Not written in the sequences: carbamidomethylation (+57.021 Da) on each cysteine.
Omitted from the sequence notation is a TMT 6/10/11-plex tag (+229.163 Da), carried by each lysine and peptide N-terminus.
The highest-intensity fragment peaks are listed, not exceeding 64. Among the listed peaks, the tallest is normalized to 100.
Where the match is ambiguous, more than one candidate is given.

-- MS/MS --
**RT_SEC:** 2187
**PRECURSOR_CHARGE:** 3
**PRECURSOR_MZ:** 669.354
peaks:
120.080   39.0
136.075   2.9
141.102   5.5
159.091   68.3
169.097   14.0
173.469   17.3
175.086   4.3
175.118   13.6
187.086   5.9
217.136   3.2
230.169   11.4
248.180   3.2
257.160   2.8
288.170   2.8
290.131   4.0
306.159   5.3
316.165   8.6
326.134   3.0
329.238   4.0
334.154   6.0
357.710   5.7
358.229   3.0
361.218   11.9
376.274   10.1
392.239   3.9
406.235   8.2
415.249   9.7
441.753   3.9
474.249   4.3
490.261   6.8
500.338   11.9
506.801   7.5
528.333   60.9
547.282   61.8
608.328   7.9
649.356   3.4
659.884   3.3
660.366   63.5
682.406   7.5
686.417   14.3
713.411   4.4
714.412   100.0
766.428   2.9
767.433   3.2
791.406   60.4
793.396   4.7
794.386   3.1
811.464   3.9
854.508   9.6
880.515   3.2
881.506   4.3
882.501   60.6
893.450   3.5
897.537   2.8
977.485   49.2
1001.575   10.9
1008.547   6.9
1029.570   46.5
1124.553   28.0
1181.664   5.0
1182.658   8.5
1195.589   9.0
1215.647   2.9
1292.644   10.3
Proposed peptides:
  QGLWPAFWMLGESVR (almost certain, 99%)
Molecular formula: C92[13C]4H141N22[15N]O22S
Calculated mass: 2005.0447 Da
Intensity explained: 83%
Species: Chaetomium thermophilum
Neutral mass: 2005.040 Da
Stretches of unproven order: S13-V14
Annotated peaks:
- y1 +R, 175.118
- y3 +SV, 361.218
- y4 +E, 490.261
- y5 +G, 547.282
- y6 +L, 660.366
- y7 +M, 791.406
- y8 +W, 977.485
- y9 +F, 1124.553
- y10 +A, 1195.589
- y11 +P, 1292.644
- b1 +Q, 358.229
- b2 +G, 415.249
- b3 +L, 528.333
- b4 +W, 714.412
- b5 +P, 811.464
- b6 +A, 882.501
- b7 +F, 1029.570
- b8 +W, 1215.647
- y2-NH3, 257.160
- a3, 500.338
- a4, 686.417
- a6, 854.508
- a7, 1001.575
- internal PA-CO, 141.102
- internal PA, 169.097
- internal FW-CO, 306.159
- internal PAF, 316.165
- internal FW, 334.154
- imm F, 120.080
- imm W, 159.091
- intact tag, 230.169

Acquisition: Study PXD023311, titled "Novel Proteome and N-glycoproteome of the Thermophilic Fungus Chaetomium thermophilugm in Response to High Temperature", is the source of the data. Taxonomy: Thermochaetoides thermophila. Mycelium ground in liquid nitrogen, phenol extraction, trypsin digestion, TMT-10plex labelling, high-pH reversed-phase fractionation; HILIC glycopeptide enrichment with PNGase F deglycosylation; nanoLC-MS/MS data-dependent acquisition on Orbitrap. Enzymatic digestion was performed using trypsin. Acquisition: HCD on Q Exactive Plus.